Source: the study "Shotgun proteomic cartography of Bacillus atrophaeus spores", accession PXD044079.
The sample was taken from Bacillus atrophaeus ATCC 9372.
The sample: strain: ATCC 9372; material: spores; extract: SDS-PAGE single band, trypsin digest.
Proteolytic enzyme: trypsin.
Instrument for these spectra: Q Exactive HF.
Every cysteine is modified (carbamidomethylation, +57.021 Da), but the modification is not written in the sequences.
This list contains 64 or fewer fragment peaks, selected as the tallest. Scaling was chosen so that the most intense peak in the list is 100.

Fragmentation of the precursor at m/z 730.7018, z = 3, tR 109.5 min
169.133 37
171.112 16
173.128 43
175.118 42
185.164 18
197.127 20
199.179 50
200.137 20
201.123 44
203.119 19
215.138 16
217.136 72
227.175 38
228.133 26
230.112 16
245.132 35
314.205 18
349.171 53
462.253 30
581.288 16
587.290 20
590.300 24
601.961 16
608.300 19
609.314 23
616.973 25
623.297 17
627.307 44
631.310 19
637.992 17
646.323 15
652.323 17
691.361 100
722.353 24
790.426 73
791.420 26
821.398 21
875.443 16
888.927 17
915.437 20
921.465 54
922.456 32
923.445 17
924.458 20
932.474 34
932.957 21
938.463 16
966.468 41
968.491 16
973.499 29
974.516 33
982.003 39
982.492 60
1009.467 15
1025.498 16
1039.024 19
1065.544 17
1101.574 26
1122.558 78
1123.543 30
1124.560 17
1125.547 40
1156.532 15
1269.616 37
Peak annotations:
691.36: y6+
1122.56: b11+
790.43: y7+
217.14: a2+
921.47: y8+
349.17: y3+
966.47: b9+
1125.55: y10+
1269.62: b12+
245.13: b2+
462.25: y4+
973.50: y18++
228.13: internal-VAG
609.31: b6+
915.44: y17-NH3++
1065.54: b10+
Candidates, best first:
1. IMVAGHLDEVGFMVTQISDK, confident, 99%
PTMs: none
Chemical formula: C96H156N24O30S2
Precursor error: -1.1 ppm
Share of listed intensity explained: 38%
Backbone bonds with an ion: 10 of 19
Protein match: YsdC (BATR1942_12190, A0ABN3ZCD1)
Residues: 63-82
Species: Bacillus atrophaeus
Residues whose order the peaks leave open: I1-M2, V3-H6, L7-E9, T15-Q16, S18-K20